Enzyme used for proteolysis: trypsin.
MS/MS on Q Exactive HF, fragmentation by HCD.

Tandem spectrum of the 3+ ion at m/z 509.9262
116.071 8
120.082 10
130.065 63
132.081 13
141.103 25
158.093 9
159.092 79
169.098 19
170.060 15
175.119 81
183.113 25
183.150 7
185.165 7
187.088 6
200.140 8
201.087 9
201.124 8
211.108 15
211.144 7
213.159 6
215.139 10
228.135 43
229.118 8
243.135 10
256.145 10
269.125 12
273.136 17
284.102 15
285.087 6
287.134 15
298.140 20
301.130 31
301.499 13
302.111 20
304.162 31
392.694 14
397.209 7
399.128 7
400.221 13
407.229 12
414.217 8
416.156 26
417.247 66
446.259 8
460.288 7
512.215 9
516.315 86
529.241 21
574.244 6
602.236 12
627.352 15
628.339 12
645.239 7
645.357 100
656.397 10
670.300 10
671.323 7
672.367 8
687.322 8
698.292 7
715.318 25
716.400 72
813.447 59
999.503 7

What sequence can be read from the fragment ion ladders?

For precursor m/z 509.9262 and charge 3+: neutral mass 1526.757 Da.

Beginning at water plus a proton (19.018), read the y ions from the C-terminus:
y1 175.119: +156.101 = R
y2 304.162: +129.043 = E
y3 417.247: +113.085 = L/I
y4 516.315: +99.068 = V
y5 645.357: +129.042 = E
y6 716.400: +71.043 = A
y7 813.447: +97.047 = P
Last y -> MH+ (whole peptide): 714.32 = a stretch that the mass alone does not identify

b ladder (N-terminus first), start = proton (1.007):
b2 228.135: +227.128 = possibly A + R, or L/I + N, or Q + V
b3 414.217: +186.082 = W
b4 529.241: +115.024 = D
b5 715.318: +186.077 = W

Reading, N- to C-terminus: [227.128 Da]WDWPAEVLER (unresolved stretches are given as masses). L stands for leucine or isoleucine, which have the same mass.

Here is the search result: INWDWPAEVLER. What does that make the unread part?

IN accounts for the 227.128 gap (calc. 227.127).
Peptide mass: 1526.752 Da (calculated).

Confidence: firm, 99%
Ion assignments:
- PA-CO internal, 141.103
- y(1)-NH3, 158.093
- imm W, 159.092
- PA internal, 169.098
- y(1), 175.119
- VL-CO internal, 185.165
- a(2), 200.140
- AE internal, 201.087
- EV-CO internal, 201.124
- b(2)-NH3, 211.108
- VL internal, 213.159
- LE-CO internal, 215.139
- b(2), 228.135
- EV internal, 229.118
- LE internal, 243.135
- NW-CO internal, 273.136
- y(2)-NH3, 287.134
- PAE internal, 298.140
- NW internal, 301.130
- WD internal, 302.111
- y(2), 304.162
- PAEV internal, 397.209
- y(3)-NH3, 400.221
- y(7)++, 407.229
- b(3), 414.217
- NWD internal, 416.156
- y(3), 417.247
- b(4)-NH3, 512.215
- y(4), 516.315
- b(4), 529.241
- NWDW internal, 602.236
- y(5)-H2O, 627.352
- y(5), 645.357
- a(5), 687.322
- b(5)-NH3, 698.292
- b(5), 715.318
- y(6), 716.400
- y(7), 813.447